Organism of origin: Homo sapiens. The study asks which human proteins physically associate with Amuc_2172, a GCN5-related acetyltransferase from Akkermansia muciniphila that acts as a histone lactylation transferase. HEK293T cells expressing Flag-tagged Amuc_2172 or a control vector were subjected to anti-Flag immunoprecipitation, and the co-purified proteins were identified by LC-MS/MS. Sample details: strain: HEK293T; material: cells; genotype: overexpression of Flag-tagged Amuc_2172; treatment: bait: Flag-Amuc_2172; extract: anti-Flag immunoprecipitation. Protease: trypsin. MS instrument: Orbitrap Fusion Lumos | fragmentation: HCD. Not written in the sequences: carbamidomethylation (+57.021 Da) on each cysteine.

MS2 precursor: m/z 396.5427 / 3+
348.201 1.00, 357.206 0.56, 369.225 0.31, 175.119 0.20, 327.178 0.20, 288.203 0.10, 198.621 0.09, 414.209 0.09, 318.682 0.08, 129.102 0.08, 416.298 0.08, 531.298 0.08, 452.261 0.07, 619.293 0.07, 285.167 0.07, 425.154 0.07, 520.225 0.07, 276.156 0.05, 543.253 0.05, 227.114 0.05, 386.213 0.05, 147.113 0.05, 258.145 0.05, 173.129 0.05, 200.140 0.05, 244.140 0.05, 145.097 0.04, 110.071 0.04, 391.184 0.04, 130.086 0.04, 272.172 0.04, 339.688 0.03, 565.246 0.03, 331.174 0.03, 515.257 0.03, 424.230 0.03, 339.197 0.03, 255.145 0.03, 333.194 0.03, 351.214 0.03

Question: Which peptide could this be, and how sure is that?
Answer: RQEENDKLR
Estimated probability: 99%
Alternatives: none in contention

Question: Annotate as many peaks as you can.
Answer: 175.119 is y1; 288.203 is y2; 414.209 is b3; 416.298 is y3; 285.167 is b2; 543.253 is b4; 386.213 is a3; 200.140 is y3-NH3++; 515.257 is a4

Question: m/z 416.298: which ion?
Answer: Ion: y3. m/z: 416.298. Corresponds to the last 3 residues (KLR), charge 1+.

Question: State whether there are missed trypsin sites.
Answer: After R1 and K7; 2 in total.

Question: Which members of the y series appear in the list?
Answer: y1, y2 and y3.